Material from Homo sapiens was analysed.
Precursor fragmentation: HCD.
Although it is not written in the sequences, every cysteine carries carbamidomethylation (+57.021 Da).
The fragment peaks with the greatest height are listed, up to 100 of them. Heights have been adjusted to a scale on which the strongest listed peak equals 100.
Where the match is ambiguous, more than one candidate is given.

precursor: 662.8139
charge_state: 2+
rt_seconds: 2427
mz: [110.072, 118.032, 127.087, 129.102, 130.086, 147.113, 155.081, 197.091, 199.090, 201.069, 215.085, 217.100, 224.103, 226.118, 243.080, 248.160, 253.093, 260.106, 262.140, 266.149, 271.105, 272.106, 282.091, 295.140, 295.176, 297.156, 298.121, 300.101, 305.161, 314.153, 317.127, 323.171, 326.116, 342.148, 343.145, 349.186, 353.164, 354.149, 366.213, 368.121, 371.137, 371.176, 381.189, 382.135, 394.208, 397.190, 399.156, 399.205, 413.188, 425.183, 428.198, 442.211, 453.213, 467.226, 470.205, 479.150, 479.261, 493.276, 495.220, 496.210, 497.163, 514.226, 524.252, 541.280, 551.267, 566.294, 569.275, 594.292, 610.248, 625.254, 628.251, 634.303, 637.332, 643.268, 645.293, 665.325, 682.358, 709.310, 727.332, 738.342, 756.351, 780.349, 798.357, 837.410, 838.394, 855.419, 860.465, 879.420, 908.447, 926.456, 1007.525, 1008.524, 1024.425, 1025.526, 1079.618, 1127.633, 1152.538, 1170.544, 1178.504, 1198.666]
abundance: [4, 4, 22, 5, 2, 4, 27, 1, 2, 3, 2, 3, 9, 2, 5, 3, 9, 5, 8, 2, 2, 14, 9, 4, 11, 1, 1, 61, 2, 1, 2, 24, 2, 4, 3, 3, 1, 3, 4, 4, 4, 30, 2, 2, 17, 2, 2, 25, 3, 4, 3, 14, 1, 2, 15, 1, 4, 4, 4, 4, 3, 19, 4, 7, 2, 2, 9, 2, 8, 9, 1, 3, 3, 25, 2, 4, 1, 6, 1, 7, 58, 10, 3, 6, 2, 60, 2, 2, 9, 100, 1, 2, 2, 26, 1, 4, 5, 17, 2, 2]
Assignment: (ac)-PCVAVLEDHDK - very high
Elemental formula: C56H89N15O20S; Calculated mass: 1323.6129 Da; Matched intensity: 63%; From protein: MTOR-associated protein MEAK7 (MEAK7, Q6P9B6); Residues: 291-301; Measured neutral mass: 1323.613 Da; Residues the ladder does not order: P1-C2, D8-H9
Annotation:
- immonium H, 110.07
- y1-H2O, 129.10
- y1-NH3, 130.09
- y1, 147.11
- internal DH, 253.09
- internal CV, 260.11
- y2, 262.14
- a2, 272.11
- b2-H2O, 282.09
- b2, 300.10
- internal DHD, 368.12
- a3, 371.18
- y3-H2O, 381.19
- internal EDH, 382.14
- a4, 442.21
- b4, 470.21
- internal LEDH, 495.22
- y4-H2O, 496.21
- internal EDHD, 497.16
- y4, 514.23
- a5, 541.28
- b5-H2O, 551.27
- b5, 569.28
- y5-H2O, 625.25
- y5, 643.27
- b6, 682.36
- y6-H2O, 738.34
- y6, 756.35
- y7-H2O, 837.41
- y7-NH3, 838.39
- y7, 855.42
- y8-H2O, 908.45
- y8, 926.46
- y9, 1025.53
- b10, 1178.50